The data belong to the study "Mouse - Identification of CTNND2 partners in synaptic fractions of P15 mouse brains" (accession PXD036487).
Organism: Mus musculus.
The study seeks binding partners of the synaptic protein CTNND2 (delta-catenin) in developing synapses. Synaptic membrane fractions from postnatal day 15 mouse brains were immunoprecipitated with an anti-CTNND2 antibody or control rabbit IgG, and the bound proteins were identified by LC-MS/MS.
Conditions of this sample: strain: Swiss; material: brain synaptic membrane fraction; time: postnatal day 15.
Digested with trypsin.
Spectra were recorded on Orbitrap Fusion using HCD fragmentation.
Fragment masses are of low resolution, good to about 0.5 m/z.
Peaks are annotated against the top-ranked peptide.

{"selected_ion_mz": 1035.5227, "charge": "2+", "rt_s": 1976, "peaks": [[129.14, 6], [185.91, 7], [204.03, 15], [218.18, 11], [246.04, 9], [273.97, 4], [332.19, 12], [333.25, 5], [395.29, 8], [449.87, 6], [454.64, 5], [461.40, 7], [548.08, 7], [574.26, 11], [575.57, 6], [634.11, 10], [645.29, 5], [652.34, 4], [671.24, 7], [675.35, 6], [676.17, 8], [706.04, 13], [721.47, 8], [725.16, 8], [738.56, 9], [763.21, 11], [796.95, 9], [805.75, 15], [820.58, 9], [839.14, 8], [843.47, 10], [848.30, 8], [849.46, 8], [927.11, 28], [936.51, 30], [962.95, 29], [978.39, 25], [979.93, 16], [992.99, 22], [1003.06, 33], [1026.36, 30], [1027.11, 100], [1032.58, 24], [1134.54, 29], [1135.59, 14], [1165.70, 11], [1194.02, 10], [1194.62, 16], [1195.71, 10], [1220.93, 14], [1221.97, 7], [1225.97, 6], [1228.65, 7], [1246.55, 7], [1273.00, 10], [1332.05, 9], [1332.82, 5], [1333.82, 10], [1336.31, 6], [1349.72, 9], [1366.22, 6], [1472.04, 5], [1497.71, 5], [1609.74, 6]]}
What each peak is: 218.18 y2, 332.19 y3, 461.40 y4, 574.26 y5, 721.47 y6, 849.46 y7, 936.51 y8, 395.29 b3, 652.34 b6, 820.58 b8, 1134.54 b11, 1349.72 b13, 675.35 b13++, 1609.74 b15, 927.11 b17++, 129.14 y1-H2O, 1026.36 precursor-H2O++, 1135.59 b11 isotope
Candidate peptides:
1. THRGLSPAQADSQFLENAK 0.99
Elemental formula: C88H140N28O30
Cleavages seen: 10 of 18
Species: Mus musculus
Order taken from the database: T1-R3, G4-S6, P7-A8, Q9-D11, A18-K19